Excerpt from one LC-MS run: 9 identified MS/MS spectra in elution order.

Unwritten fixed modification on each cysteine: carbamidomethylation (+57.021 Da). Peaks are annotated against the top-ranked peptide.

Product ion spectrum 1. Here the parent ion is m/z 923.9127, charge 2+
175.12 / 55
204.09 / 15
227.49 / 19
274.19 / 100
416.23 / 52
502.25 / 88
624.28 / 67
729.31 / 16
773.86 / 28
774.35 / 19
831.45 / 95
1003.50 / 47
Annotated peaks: 175.12 y1, 274.19 y2, 502.25 y9(2+), 624.28 y11(2+), 729.31 b7, 773.86 y14(2+), 831.45 y7, 1003.50 y9
Ranked matches:
- GQDLADEDGN[Deamidated]GNRTEVR | 90%
Mass error: +1.0 ppm
Bonds covered: 7 of 16

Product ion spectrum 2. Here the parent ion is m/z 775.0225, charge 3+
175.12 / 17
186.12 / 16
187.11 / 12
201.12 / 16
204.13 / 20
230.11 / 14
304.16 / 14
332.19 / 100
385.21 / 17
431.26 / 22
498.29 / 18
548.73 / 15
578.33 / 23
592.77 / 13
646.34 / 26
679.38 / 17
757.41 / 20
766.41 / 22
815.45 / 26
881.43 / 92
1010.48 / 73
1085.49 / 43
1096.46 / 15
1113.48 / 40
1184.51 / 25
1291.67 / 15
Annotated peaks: 186.12 y2-18, 187.11 y2-17, 204.13 y2, 332.19 y4, 431.26 y5, 548.73 b11-17(2+), 578.33 y6, 592.77 b12(2+), 679.38 y7, 766.41 y8, 881.43 y9, 1010.48 y10, 1085.49 a11, 1096.46 b11-17, 1113.48 b11, 1184.51 b12
Ranked matches:
- TGSDTAHSELNAQEN[Deamidated]STFVGAGK as its M+1 isotope | 90%
Bonds covered: 10 of 22

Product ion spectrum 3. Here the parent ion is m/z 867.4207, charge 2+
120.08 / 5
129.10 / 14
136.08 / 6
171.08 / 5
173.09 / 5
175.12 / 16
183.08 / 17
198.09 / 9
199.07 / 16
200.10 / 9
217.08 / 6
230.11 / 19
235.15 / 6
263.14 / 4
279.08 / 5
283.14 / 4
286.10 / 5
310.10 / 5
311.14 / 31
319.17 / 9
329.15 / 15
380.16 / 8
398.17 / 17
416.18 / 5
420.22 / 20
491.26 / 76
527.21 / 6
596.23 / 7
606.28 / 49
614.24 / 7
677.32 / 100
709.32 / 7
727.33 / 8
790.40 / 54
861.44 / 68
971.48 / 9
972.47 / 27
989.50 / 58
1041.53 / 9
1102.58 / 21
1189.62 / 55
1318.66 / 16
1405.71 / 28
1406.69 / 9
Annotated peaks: 173.09 a2, 175.12 y1, 183.08 b2-18, 199.07 int(SE-18), 200.10 int(AQ), 217.08 int(SE), 230.11 int(ATG), 311.14 b3-18, 319.17 y3, 329.15 b3, 398.17 b4-18, 416.18 b4, 420.22 y4, 491.26 y5, 527.21 b5-18, 606.28 y6, 614.24 b6-18, 677.32 y7, 727.33 b7-18, 790.40 y8, 861.44 y9, 971.48 y10-18, 972.47 y10-17, 989.50 y10, 1102.58 y11, 1189.62 y12, 1318.66 y13
Ranked matches:
- EAQSESLQAIAN[Deamidated]ATGSR | 99%
Mass error: +2.3 ppm
Bonds covered: 13 of 16

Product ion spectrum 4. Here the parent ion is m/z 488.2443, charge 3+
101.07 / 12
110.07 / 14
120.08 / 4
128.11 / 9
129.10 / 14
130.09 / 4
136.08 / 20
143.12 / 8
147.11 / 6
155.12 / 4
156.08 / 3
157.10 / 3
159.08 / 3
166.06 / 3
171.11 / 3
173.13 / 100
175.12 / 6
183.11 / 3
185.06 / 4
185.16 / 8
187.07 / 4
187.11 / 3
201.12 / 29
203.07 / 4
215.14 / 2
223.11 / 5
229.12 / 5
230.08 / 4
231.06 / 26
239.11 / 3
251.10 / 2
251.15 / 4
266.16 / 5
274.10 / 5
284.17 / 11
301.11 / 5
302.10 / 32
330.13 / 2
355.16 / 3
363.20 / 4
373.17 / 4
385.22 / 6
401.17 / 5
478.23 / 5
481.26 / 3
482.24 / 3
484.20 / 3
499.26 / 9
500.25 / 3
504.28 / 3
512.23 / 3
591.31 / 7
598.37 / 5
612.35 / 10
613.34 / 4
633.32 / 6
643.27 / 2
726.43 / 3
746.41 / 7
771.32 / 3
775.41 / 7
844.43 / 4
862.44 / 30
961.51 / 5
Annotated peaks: 110.07 imm(H), 129.10 y1-18, 130.09 y1-17, 136.08 imm(Y), 143.12 int(AV-28), 147.11 y1, 159.08 int(DA-28), 171.11 int(AV), 173.13 a2, 183.11 b2-18, 187.07 int(DA), 187.11 int(VS), 201.12 b2, 203.07 int(N[Deamidated]D-28), 223.11 int(SY-28), 231.06 int(N[Deamidated]D), 239.11 int(TH), 251.10 int(SY), 266.16 y2-18, 284.17 y2, 302.10 int(N[Deamidated]DA), 330.13 int(VN[Deamidated]D), 373.17 int(DAVS), 385.22 y3, 401.17 int(VN[Deamidated]DA), 478.23 int(SYIN), 481.26 y8(2+), 482.24 prec-18(3+), 499.26 y4, 612.35 y5, 775.41 y6, 844.43 y7-18, 862.44 y7, 961.51 y8
Ranked matches:
- TVN[Deamidated]DAVSYINTHK | 95%
Mass error: +0.7 ppm
Bonds covered: 9 of 12

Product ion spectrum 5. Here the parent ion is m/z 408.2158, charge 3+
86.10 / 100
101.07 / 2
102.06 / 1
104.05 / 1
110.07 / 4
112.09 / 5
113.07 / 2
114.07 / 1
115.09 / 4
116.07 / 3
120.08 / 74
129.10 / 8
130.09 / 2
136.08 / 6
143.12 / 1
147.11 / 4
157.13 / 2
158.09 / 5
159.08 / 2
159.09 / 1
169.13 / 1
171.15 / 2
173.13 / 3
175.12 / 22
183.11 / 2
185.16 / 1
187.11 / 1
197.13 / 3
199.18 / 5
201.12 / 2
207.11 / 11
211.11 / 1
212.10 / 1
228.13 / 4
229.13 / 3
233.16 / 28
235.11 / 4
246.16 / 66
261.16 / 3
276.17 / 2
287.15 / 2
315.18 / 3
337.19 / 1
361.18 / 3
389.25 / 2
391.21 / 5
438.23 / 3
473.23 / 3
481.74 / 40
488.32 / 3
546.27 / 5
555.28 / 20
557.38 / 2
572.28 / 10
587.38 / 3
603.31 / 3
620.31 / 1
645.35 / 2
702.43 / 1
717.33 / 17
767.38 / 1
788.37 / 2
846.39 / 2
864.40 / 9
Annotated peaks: 86.10 imm(L/I), 112.09 imm(R-17), 120.08 imm(F), 158.09 y1-17, 175.12 y1, 207.11 int(FS-28), 212.10 int(PN), 229.13 y2-17, 233.16 a2, 235.11 int(FS), 246.16 y2, 261.16 b2, 361.18 y3, 391.21 int(SFR), 438.23 y7(2+), 473.23 y8-17(2+), 481.74 y8(2+), 546.27 y9-18(2+), 555.28 y9(2+), 572.28 y5
Ranked matches:
- LFSFRPNN[Deamidated]AR | 99%
Mass error: +0.1 ppm
Bonds covered: 7 of 9

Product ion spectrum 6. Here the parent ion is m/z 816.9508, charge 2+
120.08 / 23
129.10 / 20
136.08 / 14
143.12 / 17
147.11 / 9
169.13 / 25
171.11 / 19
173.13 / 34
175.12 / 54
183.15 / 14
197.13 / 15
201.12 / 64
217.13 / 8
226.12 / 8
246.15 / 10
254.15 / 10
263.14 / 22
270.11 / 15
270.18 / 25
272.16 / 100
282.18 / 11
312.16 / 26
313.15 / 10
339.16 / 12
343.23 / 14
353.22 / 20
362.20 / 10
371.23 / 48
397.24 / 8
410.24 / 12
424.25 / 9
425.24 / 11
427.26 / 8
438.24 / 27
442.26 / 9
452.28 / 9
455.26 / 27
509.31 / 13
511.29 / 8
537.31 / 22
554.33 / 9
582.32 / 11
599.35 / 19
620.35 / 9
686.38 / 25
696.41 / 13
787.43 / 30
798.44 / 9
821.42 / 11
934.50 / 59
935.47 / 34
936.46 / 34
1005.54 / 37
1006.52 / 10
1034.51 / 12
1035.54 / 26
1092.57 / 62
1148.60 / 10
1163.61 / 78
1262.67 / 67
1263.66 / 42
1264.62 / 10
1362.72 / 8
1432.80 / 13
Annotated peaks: 120.08 imm(F), 143.12 int(VA-28), 171.11 int(VA), 173.13 a2, 175.12 y1, 201.12 b2, 254.15 b3-18, 270.18 int(VAV), 272.16 b3, 353.22 b4-18, 371.23 b4, 425.24 int(PLVN[Deamidated]), 452.28 b5-18, 599.35 y5, 686.38 y6, 787.43 y7, 934.50 y8, 1005.54 y9, 1092.57 y10, 1163.61 y11, 1262.67 y12
Ranked matches:
- TVAVVASAFTSPLVN[Deamidated]R | 98%
Mass error: -0.7 ppm
Bonds covered: 11 of 15

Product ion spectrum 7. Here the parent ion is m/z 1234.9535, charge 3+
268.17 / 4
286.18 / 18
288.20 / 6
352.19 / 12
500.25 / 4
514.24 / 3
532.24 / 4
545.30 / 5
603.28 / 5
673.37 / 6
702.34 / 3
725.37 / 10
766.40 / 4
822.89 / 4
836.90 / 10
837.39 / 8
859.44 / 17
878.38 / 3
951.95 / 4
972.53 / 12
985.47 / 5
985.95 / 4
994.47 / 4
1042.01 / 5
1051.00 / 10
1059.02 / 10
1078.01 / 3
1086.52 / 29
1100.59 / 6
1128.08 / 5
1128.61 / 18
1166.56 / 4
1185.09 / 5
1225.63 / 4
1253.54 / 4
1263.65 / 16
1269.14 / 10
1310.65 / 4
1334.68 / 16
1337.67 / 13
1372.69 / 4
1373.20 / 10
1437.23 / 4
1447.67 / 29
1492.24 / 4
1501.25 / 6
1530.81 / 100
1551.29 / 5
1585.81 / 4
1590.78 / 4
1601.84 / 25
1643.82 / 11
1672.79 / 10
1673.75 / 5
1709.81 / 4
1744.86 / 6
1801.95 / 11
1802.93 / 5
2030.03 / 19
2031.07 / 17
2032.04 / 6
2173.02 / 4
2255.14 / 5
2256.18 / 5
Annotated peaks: 268.17 b3-18, 286.18 b3, 288.20 y2, 500.25 int(PMSLA), 514.24 b5-18, 532.24 b5, 545.30 y4, 603.28 b6, 673.37 y5, 702.34 b7, 836.90 b17(2+), 859.44 y6, 972.53 y7, 985.47 b20-18(2+), 985.95 b20-17(2+), 994.47 b20(2+), 1042.01 b21-18(2+), 1051.00 b21(2+), 1078.01 b22-17(2+), 1086.52 b22(2+), 1100.59 y8, 1128.08 y20(2+), 1166.56 b11, 1263.65 y9, 1334.68 y10, 1372.69 y25(2+), 1373.20 y25(2+)+i, 1447.67 b14, 1492.24 y27-17(2+), 1530.81 y12, 1585.81 y29(2+), 1601.84 y13, 1672.79 b17, 1801.95 y15, 2030.03 y17, 2255.14 y20
Ranked matches:
- TLAMDAVQQAHSGHPGAPMSLAPVAYQLWQQELR as its M+1 isotope | 99%
Bonds covered: 20 of 33

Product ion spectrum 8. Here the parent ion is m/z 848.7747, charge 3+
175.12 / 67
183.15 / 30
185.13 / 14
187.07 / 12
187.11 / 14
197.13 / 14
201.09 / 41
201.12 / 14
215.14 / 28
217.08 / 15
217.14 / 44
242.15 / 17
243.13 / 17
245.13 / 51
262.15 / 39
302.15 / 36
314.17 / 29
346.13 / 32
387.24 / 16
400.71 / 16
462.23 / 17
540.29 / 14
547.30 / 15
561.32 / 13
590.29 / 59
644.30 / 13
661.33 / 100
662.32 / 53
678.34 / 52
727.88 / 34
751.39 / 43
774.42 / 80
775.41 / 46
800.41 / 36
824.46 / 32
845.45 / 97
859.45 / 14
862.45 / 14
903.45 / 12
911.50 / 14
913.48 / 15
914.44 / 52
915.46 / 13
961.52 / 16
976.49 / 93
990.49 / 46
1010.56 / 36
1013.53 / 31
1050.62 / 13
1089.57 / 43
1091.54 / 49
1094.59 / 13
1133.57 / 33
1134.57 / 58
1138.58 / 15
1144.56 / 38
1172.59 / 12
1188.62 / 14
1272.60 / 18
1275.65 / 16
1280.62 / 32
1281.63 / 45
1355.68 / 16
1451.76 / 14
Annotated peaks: 175.12 y1, 185.13 b2, 187.11 int(VS), 201.09 int(EA), 217.08 int(SE), 217.14 int(LM-28), 245.13 int(LM), 262.15 y2, 346.13 int(SEE), 462.23 y4, 540.29 b11-18(2+), 590.29 y5, 644.30 y6-17, 661.33 y6, 678.34 b13(2+), 727.88 b14(2+), 774.42 y7, 775.41 b15-18(2+), 824.46 b8, 845.45 y8, 911.50 b9, 976.49 y9, 1010.56 b10, 1089.57 y10, 1355.68 b13
Ranked matches:
- LASREPAVSVSEEVLMALAQEASR as its M+1 isotope | 99%
Bonds covered: 14 of 23

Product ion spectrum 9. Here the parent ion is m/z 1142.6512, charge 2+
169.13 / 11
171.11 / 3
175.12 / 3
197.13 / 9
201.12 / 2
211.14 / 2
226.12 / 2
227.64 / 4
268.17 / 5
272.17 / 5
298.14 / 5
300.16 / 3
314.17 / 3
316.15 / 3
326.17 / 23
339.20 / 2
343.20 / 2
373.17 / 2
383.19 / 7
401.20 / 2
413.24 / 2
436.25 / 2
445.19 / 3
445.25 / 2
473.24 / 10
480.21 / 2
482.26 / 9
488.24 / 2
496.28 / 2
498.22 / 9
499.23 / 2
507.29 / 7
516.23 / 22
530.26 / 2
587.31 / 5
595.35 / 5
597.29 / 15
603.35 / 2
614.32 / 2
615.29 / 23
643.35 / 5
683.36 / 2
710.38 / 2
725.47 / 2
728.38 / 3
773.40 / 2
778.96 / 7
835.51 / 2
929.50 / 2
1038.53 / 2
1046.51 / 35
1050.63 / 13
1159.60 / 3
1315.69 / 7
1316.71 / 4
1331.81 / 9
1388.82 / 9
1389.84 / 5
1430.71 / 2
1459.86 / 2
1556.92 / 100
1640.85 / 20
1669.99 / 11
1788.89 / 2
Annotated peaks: 169.13 int(PV-28), 171.11 int(AV), 175.12 y1, 197.13 int(PV), 201.12 int(SI), 211.14 int(IP), 226.12 int(QP), 268.17 int(GPL), 272.17 y2, 298.14 b3-18, 300.16 int(EAV), 314.17 int(IEA), 316.15 b3, 326.17 int(PVE), 339.20 int(IQP), 401.20 int(SIEA), 413.24 int(IEAV), 436.25 int(PAGPL), 445.19 b4, 496.28 y4-17, 498.22 b5-18, 507.29 int(PAGPLA), 516.23 b5, 595.35 y5-17, 597.29 b6-18, 615.29 b6, 710.38 b7-18, 725.47 y6, 728.38 b7, 778.96 y15(2+), 835.51 y16(2+), 1050.63 y9, 1331.81 y12, 1388.82 y13, 1459.86 y14, 1556.92 y15, 1669.99 y16
Ranked matches:
- N[Deamidated]SIEAVIPAGPLAPVEIVIQPR | 98%
Mass error: +1.8 ppm
Bonds covered: 12 of 21

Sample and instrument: Sample: Myxococcus xanthus DK 1622. Recorded for this sample: strain: DK1622 derivative. Proteins were subjected to digestion with trypsin. Source instrument: Q Exactive.